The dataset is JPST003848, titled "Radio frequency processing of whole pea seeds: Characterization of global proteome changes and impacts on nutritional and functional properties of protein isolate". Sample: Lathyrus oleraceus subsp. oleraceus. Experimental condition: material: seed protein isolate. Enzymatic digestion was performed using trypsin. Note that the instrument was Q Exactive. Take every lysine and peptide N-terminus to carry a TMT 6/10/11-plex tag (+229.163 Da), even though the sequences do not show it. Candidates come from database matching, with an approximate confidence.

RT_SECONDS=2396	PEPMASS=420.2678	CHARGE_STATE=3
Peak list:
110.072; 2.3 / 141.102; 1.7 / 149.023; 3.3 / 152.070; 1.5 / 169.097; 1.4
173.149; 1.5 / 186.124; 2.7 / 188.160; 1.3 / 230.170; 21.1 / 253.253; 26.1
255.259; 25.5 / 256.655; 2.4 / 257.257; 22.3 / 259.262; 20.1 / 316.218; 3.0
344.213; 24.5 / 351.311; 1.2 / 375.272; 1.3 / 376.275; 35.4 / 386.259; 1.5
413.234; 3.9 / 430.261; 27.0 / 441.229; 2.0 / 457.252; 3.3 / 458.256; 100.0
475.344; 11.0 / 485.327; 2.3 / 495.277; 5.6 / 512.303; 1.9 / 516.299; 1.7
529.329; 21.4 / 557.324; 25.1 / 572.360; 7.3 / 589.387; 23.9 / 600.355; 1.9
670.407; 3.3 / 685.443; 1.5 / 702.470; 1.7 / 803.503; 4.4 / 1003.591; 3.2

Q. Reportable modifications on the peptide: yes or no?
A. No, none.

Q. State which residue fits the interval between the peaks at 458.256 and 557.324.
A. With a residue mass of 99.068, valine (V) matches the gap of 99.068.

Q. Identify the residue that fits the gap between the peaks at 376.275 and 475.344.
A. Subtraction gives 99.069, which matches the residue mass of valine (V) (99.068).

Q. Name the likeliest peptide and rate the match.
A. NNVINVK
Confidence: 99%
Competing matches: none found

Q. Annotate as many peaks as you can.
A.
b2	458.256
y1	376.275
a2	430.261
b3	557.324
b1	344.213
y3	589.387
a3	529.329
whole tag	230.170
y2	475.344
y3-NH3	572.360
b4	670.407
a1	316.218
b2-NH3	441.229
y4	702.470
y4-NH3	685.443

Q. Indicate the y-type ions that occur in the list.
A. y1, y2, y3 and y4.